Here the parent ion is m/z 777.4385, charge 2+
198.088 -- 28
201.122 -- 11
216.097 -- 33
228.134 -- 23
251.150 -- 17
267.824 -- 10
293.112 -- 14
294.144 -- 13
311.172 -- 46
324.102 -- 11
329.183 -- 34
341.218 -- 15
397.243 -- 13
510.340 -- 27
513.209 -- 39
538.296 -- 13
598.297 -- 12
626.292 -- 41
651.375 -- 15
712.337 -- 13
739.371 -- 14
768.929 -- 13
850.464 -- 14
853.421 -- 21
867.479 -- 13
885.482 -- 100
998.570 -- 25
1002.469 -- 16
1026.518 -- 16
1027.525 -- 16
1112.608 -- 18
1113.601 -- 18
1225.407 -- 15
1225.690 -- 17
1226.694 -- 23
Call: QSIINLPYDHILK
Confidence: 0.99
Lower-ranked matches: none in contention
Mods: none
Formula: C72H116N18O20
Theoretical neutral mass: 1552.8613 Da
Intensity explained: 76%
Bonds covered: 6 of 12
Protein match: Carboxyl-terminal protease (ctpA-2, Q8KAA8)
Location: 347-359
Species: Chlorobaculum tepidum
Measured neutral mass: 1552.862 Da
Order taken from the database: Q1-S2, P7-D9, H10-K13
Annotated peaks:
| m/z | ion |
|---|---|
| 885.482 | y7 |
| 311.172 | b3-H2O |
| 626.292 | internal PYDHI |
| 513.209 | internal PYDH |
| 329.183 | b3 |
| 216.097 | b2 |
| 198.088 | b2-H2O |
| 510.340 | y4 |
| 998.570 | y8 |
| 228.134 | internal IN |
| 1226.694 | y10 M+1 |
| 1112.608 | y9 |
| 1225.690 | y10 |
| 251.150 | internal HI |
| 1027.525 | b9-H2O M+1 |
| 1026.518 | b9-H2O |
| 651.375 | b6-H2O |
| 341.218 | internal IIN |
| 768.929 | precursor-NH3++ |
| 867.479 | y7-H2O |
| 538.296 | b5-H2O |
| 201.122 | internal SI |

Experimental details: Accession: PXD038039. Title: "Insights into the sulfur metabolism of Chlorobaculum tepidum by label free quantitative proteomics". Species sampled: Chlorobaculum tepidum TLS. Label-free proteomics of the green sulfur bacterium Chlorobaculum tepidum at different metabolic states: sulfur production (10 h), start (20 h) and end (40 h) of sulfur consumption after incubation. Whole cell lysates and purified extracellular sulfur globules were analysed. The sample: material: whole cell lysate; time: 40 hours post incubation. Protein cleavage by trypsin. Method used for fragmentation: HCD.